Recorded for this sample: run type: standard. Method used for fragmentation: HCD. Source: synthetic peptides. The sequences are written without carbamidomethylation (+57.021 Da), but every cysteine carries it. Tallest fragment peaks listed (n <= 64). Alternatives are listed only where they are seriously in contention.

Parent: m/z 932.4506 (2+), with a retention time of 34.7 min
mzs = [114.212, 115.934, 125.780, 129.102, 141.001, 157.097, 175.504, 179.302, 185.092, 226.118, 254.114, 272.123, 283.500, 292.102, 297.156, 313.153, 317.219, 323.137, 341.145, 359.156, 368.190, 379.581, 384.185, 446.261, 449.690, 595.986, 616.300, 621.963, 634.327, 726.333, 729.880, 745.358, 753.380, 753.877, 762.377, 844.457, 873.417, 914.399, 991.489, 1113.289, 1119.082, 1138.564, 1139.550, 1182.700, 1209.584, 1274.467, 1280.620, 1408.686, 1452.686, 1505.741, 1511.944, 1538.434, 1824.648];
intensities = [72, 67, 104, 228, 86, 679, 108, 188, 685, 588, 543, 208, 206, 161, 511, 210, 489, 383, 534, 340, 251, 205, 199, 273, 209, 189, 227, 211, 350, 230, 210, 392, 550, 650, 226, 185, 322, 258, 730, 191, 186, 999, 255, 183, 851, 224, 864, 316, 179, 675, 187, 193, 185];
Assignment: SPSSPQAAFTQQGMEGIK, 99%
Modified residues: none
Formula: C79H126N22O28S
Theoretical neutral mass: 1862.8833 Da
Error: +1.8 ppm
Share of listed intensity explained: 73%
Bonds covered: 12 of 17
Order not shown by the fragments: S1-P2, T10-Q11, G13-M14, G16-K18
Marked peaks:
* 129.102 = y1-H2O
* 157.097 = a2
* 185.092 = b2
* 226.118 = int(PQ)
* 254.114 = b3-H2O
* 272.123 = b3
* 297.156 = int(PQA)
* 313.153 = int(SPQ)
* 317.219 = y3
* 341.145 = b4-H2O
* 359.156 = b4
* 368.190 = int(PQAA)
* 384.185 = int(SPQA)
* 446.261 = y4
* 634.327 = y6
* 726.333 = b8
* 745.358 = y7-NH3
* 753.380 = y14++
* 753.877 = y14++ isotope
* 762.377 = y7
* 873.417 = b9
* 991.489 = y9
* 1138.564 = y10
* 1209.584 = y11
* 1280.620 = y12
* 1408.686 = y13
* 1505.741 = y14